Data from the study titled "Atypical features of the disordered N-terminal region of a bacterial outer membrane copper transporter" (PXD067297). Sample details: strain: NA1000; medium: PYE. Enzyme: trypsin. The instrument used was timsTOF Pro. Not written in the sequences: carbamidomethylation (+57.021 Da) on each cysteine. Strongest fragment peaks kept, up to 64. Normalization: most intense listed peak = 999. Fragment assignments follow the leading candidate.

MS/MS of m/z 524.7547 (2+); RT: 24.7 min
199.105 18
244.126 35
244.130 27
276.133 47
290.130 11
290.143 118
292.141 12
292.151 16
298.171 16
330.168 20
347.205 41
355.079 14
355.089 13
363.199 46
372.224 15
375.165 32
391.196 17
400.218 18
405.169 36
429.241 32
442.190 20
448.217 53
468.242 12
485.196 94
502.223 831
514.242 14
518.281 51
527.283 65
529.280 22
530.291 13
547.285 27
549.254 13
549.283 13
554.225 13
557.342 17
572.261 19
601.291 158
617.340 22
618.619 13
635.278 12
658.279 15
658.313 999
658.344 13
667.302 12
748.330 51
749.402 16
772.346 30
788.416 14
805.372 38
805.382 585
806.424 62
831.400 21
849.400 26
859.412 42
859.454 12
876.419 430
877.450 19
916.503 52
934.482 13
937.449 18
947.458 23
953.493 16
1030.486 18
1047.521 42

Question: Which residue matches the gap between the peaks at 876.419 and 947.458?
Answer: Gap of 71.039 observed, consistent with residue mass 71.037 for alanine (A).

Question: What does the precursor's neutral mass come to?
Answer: 1047.495 Da, i.e. (m/z − 1.00728) × 2.

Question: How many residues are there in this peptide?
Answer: It has 10 residues.

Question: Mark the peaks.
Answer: 244.130: b3 | 276.133: internal AFG | 290.143: y2 | 292.141: y5-H2O++ | 363.199: a4 | 391.196: b4 | 405.169: y3 | 448.217: b5 | 485.196: y4-NH3 | 502.223: y4 | 529.280: b6-H2O | 547.285: b6 | 601.291: y5 | 658.313: y6 | 805.382: y7 | 876.419: y8 | 947.458: y9

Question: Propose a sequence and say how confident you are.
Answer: TAAFGVPDDR
Assignment confidence: 99%

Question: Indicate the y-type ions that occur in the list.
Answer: y2, y3, y4, y5, y6, y7, y8 and y9.

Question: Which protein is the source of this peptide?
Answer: Glucose-6-phosphate isomerase (pgi, B8GY92), residues 244 to 253.